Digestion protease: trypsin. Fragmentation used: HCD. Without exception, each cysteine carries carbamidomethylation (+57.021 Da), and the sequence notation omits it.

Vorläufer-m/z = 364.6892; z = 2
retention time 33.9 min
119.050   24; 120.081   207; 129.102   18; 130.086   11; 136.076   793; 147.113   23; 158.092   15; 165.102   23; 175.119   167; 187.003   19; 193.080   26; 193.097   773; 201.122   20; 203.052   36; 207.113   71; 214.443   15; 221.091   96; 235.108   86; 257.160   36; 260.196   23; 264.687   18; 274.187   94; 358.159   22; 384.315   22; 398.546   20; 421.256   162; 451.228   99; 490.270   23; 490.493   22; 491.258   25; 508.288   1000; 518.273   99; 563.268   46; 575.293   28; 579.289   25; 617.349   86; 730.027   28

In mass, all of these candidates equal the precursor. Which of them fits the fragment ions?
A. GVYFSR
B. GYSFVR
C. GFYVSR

GYSFVR, listed as B. The matched b and y ions number 1 for A, 5 for B and 1 for C.

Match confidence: 0.95
Labelled peaks: {"120.08": "imm(F)", "136.08": "imm(Y)", "158.09": "y1-17", "175.12": "y1", "193.10": "a2", "207.11": "internal-SF-28", "221.09": "b2", "235.11": "internal-SF", "257.16": "y2-17", "274.19": "y2", "421.26": "y3", "491.26": "y4-17", "508.29": "y4"}